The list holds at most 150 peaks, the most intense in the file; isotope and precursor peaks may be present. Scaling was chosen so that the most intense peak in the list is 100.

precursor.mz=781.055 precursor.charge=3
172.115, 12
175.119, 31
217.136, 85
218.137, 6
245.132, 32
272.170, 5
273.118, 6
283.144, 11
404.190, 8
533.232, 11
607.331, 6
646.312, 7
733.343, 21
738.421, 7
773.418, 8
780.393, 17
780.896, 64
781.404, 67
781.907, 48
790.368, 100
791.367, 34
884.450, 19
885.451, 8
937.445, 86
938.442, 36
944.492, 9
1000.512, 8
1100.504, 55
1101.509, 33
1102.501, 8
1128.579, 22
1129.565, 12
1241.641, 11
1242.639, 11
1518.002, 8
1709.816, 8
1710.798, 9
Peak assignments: 175.119 is y1, 217.136 is a2, 218.137 is a2 M+1, 245.132 is b2, 273.118 is y2-NH3, 404.190 is y3, 533.232 is y4, 646.312 is y5, 733.343 is y6, 790.368 is y7, 791.367 is y7 M+1, 937.445 is y8, 938.442 is y8 M+1, 1000.512 is b10, 1100.504 is y9, 1101.509 is y9 M+1, 1128.579 is b11, 1241.641 is b12, 1242.639 is b12 M+1, 1709.816 is y15
Assignment: MITSAKPVGDQLYFGSLENDR
Conf.: 99%
Formula: C102H161N27O34S | Calculated monoisotopic mass: 2340.1420 Da | Matched intensity: 66% | Organism: Pseudomonas aeruginosa | Observed mass: 2340.143 Da | Residues whose order the peaks leave open: M1-I2, T3-K6, P7-D10, N19-D20

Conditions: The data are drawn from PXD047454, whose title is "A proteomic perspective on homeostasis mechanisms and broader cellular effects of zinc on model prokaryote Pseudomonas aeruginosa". Derived from Pseudomonas aeruginosa PAO1. The sample: material: cells; medium: M9 minimal medium; time: 16 h (mid-log phase). Digestion enzyme: trypsin. For these measurements the instrument was Q Exactive.